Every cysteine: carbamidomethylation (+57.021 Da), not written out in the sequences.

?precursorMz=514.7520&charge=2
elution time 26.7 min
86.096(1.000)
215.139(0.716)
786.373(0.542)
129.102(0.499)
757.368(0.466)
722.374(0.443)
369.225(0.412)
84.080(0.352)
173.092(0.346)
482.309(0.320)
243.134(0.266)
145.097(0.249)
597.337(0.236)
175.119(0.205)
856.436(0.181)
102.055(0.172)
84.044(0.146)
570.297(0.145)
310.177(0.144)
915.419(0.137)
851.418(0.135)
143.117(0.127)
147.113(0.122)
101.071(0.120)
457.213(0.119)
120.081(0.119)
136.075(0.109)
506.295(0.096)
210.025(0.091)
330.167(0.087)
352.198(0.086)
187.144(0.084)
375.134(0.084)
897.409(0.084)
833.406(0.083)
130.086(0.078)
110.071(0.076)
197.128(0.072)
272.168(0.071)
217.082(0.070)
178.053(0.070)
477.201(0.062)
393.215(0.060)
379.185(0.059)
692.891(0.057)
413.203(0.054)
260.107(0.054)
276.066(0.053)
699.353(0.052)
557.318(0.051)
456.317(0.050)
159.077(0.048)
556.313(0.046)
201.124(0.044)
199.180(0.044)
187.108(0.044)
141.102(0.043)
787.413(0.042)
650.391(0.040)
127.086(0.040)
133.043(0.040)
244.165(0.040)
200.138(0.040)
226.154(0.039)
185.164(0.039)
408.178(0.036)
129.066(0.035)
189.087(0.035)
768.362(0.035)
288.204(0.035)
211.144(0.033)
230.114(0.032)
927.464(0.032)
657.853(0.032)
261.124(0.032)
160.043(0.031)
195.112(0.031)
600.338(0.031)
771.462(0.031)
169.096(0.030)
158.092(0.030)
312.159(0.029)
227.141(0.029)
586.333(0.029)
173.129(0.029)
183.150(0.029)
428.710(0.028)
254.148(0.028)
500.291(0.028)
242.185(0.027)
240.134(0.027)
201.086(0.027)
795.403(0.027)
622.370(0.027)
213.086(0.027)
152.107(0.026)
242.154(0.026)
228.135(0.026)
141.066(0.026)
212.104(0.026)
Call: LESELM[Oxidation]YK (near certain, 99%)
Formula: C45H73N9O16S
Monoisotopic mass: 1027.4896 Da
Error: -0.1 ppm
Cleavages seen: 7 of 7
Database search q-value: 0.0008
From protein: MICAL-like protein 2 (Micall2, Q3TN34)
Position in protein: 900-907
Order taken from the database: none
Peak assignments: 147.113 (y1), 310.177 (y2), 457.213 (y3), 570.297 (y4), 786.373 (y6), 915.419 (y7), 243.134 (b2), 330.167 (b3), 129.102 (y1-H2O), 130.086 (y1-NH3), 393.215 (y3-CH4SO), 506.295 (y4-CH4SO), 722.374 (y6-CH4SO), 768.362 (y6-H2O), 851.418 (y7-CH4SO), 897.409 (y7-H2O), 312.159 (b3-H2O), 215.139 (a2), 477.201 (int. SELM[Oxidation]), 84.044 (Imm-E-H2O), 84.080 (Imm-K-NH3), 86.096 (Imm-L/I), 102.055 (Imm-E), 136.075 (Imm-Y)
Looks chimeric with: TAVCDIPPR, charge 2, m/z 514.76; its peaks: 173.092 (b2), 175.119 (y1), 369.225 (y3), 482.309 (y4), 597.337 (y5), 757.368 (y6), 856.436 (y7)

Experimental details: The sample was taken from Mus musculus. The digestion used trypsin. Tandem mass spectra were obtained on Orbitrap Eclipse by means of HCD fragmentation.